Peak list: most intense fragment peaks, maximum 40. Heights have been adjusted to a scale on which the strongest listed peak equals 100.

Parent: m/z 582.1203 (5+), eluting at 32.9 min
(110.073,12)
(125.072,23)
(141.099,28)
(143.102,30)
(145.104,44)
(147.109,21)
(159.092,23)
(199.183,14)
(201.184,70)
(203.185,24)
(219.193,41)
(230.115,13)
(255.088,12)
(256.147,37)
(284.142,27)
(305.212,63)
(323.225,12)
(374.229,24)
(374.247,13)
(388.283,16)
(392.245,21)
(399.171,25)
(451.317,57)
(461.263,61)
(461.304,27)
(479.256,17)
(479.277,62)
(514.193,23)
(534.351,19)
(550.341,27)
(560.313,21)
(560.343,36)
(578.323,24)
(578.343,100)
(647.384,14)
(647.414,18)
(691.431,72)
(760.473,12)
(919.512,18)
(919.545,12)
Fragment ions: y1 = 451.317, b1 = 392.245, b2 = 479.277, b3 = 578.343, b4 = 691.431, b6 = 919.545, b2-18 = 461.263, b3-18 = 560.343, a3 = 550.341, internal PWDD = 514.193, immonium W = 159.092, tag ion = 305.212
Candidate: [+304.2054]-SSVLLDVK[+304.2054]PWDDETDM[+15.9949]K[+304.2054], probability 85%; alternatively anything else, probability 15%
Mods: an iTRAQ 8-plex tag on the N-terminus, an iTRAQ 8-plex tag on K8, oxidation on M16 and an iTRAQ 8-plex tag on K17 | Elemental formula: C107[13C]21H208N29[15N]3O41S | Theoretical neutral mass: 2905.5511 Da | Error: +4.8 ppm | Explained intensity: 46% | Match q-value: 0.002 | Residues whose order the peaks leave open: L5-D6, V7-M16

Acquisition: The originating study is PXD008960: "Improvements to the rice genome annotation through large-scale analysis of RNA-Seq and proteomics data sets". The sample was prepared from Oryza sativa. Digestion: trypsin.